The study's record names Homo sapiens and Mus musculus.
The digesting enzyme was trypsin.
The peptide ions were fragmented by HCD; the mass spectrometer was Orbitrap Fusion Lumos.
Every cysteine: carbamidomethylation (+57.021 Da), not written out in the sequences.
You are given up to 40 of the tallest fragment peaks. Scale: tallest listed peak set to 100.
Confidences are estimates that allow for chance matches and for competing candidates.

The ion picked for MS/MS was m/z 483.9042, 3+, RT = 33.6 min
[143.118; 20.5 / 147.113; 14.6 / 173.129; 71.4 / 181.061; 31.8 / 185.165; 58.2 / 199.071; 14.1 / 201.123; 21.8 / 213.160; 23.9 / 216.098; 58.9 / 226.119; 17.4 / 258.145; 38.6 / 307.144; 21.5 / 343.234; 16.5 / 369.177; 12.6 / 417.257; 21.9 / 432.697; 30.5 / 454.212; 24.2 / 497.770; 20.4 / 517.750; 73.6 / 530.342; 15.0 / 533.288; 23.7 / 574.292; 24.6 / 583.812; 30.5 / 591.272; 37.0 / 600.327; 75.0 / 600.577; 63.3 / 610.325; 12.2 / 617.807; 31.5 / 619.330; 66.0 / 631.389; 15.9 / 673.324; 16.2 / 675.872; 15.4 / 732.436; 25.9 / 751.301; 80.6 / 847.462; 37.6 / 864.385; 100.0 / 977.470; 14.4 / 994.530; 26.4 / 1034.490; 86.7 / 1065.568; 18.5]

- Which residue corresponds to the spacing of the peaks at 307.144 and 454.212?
  It works out to 147.068, which fits phenylalanine (F) (residue mass 147.068).

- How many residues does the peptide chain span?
  Its length is 12 residues.

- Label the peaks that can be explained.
  147.113 is y1, 173.129 is SL-CO internal, 199.071 is b2-NH3, 201.123 is SL internal, 216.098 is b2, 258.145 is SLG internal, 307.144 is y2, 432.697 is y6²⁺, 454.212 is y3, 517.750 is y8²⁺, 574.292 is y9²⁺, 591.272 is y4, 617.807 is y10²⁺, 673.324 is y11-NH3²⁺, 751.301 is y5, 864.385 is y6, 977.470 is y7, 1034.490 is y8

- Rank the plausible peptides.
  SQSLGIICHFCK (confidence 99%)

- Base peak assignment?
  The ion y6 accounts for m/z 864.385: the last 6 residues (ICHFCK), charge 1+.